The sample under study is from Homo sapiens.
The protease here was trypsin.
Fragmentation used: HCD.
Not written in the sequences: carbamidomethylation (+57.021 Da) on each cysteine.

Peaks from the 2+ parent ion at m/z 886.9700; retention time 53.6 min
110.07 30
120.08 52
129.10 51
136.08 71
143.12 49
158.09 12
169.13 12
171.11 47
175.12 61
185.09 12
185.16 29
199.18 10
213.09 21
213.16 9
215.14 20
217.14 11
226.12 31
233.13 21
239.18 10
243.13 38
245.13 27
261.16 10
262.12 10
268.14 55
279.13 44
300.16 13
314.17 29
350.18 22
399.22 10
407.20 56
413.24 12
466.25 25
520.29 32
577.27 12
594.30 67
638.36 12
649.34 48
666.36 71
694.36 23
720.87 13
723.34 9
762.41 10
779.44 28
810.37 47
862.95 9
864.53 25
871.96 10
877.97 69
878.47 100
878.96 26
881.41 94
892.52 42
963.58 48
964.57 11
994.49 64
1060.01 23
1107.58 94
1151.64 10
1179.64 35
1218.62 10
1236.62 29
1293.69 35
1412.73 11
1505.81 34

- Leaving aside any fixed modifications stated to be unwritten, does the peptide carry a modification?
  Yes: cyclisation to pyroglutamate on the N-terminus.

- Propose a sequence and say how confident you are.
  [-17.0265]-QRVGLELIASENFASR
Confidence: firm

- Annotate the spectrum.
  120.08  imm. F
143.12  GL-CO internal
158.09  y1-NH3
171.11  GL internal
175.12  y1
215.14  LE-CO internal
243.13  LE internal
245.13  y2-NH3
262.12  NF internal
268.14  b2
300.16  GLE internal
350.18  b3-NH3
399.22  VGLE internal
407.20  b4-NH3
413.24  GLEL internal
520.29  b5-NH3
577.27  y5-NH3
594.30  y5
638.36  a6
649.34  b6-NH3
666.36  b6
720.87  b13(2+)
723.34  y6
762.41  b7-NH3
779.44  b7
810.37  y7
864.53  a8
877.97  p-H2O(2+)
878.47  p-NH3(2+)
881.41  y8
892.52  b8
963.58  b9
994.49  y9
1107.58  y10
1151.64  a11
1179.64  b11
1218.62  y11-H2O
1236.62  y11
1293.69  b12
1505.81  y14

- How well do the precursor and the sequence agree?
  m/z calculated: 886.9681. Resulting error: +2.1 ppm.

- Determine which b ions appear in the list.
  b2, b6, b7, b8, b9, b11, b12 and b13.